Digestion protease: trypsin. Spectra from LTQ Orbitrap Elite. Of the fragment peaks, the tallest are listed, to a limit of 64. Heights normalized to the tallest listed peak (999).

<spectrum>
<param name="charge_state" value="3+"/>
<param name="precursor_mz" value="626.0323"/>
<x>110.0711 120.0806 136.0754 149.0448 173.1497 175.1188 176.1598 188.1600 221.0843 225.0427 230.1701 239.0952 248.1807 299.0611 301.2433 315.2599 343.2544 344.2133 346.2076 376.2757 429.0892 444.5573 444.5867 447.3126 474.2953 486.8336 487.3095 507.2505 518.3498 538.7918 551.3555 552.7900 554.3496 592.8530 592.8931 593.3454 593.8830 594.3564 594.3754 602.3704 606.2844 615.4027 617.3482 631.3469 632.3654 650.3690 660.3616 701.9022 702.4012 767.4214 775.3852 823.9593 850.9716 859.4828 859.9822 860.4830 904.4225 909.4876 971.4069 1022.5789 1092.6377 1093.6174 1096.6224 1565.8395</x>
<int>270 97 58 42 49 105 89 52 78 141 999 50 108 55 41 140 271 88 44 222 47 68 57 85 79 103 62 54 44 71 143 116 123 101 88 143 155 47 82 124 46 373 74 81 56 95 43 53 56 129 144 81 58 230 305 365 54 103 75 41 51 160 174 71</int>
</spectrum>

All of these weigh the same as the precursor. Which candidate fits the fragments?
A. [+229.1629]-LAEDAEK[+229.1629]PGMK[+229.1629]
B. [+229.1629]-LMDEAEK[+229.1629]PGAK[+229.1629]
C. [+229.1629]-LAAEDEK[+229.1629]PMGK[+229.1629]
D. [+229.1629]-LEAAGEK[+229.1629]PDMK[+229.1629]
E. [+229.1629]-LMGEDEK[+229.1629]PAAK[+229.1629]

(E)

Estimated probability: 99%
Identified fragments:
* 376.2757 = y1+
* 447.3126 = y2+
* 518.3498 = y3+
* 615.4027 = y4+
* 486.8336 = y5++
* 551.3555 = y6++
* 701.9022 = y9++
* 767.4214 = y10++
* 343.2544 = b1+
* 474.2953 = b2+
* 660.3616 = b4+
* 775.3852 = b5+
* 904.4225 = b6+
* 631.3469 = b7++
* 315.2599 = a1+
* 632.3654 = a4+
* 230.1701 = intact tag
* 702.4012 = y9++ isotope